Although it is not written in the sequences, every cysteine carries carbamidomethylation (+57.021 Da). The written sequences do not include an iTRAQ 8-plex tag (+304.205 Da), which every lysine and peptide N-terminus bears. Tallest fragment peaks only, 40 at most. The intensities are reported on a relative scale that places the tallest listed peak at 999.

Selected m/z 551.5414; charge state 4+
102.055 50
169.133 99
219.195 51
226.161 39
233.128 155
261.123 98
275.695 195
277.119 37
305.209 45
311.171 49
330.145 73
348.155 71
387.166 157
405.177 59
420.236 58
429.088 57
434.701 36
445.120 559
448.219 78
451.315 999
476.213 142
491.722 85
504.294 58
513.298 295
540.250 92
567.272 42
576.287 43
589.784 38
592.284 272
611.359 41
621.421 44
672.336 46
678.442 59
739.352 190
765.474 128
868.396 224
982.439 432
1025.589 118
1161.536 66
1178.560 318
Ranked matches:
1. DGDFENPVPYSGAVK, 99%
Mods: only the fixed ones
Calculated mass: 2202.1418 Da
Precursor error: -2.4 ppm
Matched intensity: 76%
Bonds covered: 11 of 14
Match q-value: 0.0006
From protein: Endoplasmic reticulum resident protein 29 (Erp29, P52555)
Residues: 123-137
Observed mass: 2202.136 Da
Annotated peaks:
ion	m/z
imm E	102.055
y1²⁺	226.161
int(PY-CO)	233.128
int(PY)	261.123
y2²⁺	275.695
int(FE)	277.119
tag ion	305.209
int(NPV)	311.171
int(PYS-H2O)	330.145
int(PYS)	348.155
int(PYSG)	405.177
b1	420.236
y1	451.315
int(PYSGA)	476.213
y7-H2O²⁺	504.294
y7²⁺	513.298
b3	592.284
y9²⁺	611.359
y3	621.421
y4	678.442
b4	739.352
y5	765.474
b5	868.396
b6	982.439
y7	1025.589
b8-NH3	1161.536
b8	1178.560

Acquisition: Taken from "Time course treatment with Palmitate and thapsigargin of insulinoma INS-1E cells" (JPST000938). Species sampled: Rattus rattus. Proteins were cut into peptides with trypsin. The spectra come from LTQ Orbitrap Velos, and fragmentation was by HCD.